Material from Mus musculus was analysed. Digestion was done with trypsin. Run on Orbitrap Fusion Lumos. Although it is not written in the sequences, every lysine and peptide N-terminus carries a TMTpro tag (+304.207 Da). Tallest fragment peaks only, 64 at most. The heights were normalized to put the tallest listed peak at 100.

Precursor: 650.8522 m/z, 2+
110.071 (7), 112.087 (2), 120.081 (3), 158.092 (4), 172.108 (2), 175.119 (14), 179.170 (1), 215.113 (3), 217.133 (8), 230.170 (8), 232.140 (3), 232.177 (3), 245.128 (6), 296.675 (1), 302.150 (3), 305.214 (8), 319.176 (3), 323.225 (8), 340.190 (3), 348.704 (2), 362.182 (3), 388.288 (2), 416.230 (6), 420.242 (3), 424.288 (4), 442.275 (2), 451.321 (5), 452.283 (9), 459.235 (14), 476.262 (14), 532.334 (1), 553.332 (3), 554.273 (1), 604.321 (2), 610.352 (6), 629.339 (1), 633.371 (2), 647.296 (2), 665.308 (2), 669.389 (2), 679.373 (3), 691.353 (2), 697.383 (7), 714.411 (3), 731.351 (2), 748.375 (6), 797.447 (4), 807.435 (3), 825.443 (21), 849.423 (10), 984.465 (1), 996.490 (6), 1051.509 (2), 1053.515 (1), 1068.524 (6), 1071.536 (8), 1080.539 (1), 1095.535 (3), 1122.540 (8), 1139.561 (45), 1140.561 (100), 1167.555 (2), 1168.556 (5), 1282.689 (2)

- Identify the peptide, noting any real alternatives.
  FTGSQPFGR (prob. 0.99)

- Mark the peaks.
  825.443 b5 | 175.119 y1 | 476.262 y4 | 459.235 y4-NH3 | 849.423 y8 | 452.283 b1 | 305.214 whole tag | 697.383 b4 | 748.375 y7 | 610.352 b3 | 797.447 a5 | 424.288 a1 | 158.092 y1-NH3 | 215.113 y2-NH3 | 807.435 b5-H2O | 553.332 b2 | 679.373 b4-H2O | 302.150 internal PFG | 120.081 imm(F) | 362.182 y3-NH3 | 232.140 y2 | 731.351 y7-NH3 | 691.353 y6 | 112.087 imm(R-NH3) | 669.389 a4 | 604.321 y5